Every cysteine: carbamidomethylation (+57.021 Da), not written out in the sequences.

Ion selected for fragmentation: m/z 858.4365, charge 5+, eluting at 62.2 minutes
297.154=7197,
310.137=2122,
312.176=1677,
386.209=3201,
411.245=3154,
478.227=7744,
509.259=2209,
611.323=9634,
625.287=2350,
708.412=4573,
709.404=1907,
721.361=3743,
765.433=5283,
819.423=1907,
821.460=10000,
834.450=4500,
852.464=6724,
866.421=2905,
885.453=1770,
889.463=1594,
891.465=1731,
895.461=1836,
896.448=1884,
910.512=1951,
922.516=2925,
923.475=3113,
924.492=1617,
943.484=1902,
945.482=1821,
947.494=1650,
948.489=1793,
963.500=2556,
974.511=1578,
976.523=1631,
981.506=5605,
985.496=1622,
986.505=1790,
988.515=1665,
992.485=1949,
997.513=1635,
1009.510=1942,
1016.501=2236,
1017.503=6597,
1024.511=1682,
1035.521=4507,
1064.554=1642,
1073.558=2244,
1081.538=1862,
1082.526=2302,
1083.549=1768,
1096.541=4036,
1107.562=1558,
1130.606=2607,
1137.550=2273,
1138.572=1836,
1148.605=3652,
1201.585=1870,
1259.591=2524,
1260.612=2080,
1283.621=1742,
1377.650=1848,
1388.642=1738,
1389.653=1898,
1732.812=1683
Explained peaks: y_2+ 312.176; y_3+ 411.245; y_6+ 708.412; y_18+++ 721.361; y_7+ 765.433; b_7+ 834.450; y_8+ 852.464; y_15++ 866.421; b_8+ 891.465; y_9-H2O+ 963.500; y_9+ 981.506; b_10-H2O+ 1073.558; y_18++ 1081.538; y_10+ 1096.541; y_11+ 1259.591; y_12+ 1388.642; y_12+ iso1 1389.653
Putative peptide: KYSVWIGGSILASLFTFQQMWISKQEYDESGPSIVHR - good, 90%
Mods: none; Chemical formula: C198H295N49O56S; Monoisotopic mass: 4287.1463 Da; Explained intensity: 31%; Residues the ladder does not order: K1-G7, S9-Q19, M20-I22, S23-Q25, P32-I34, H36-R37

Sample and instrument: Recorded for this sample: genotype: wild type. Peptides were generated by digestion with trypsin. Fragmentation mode: HCD.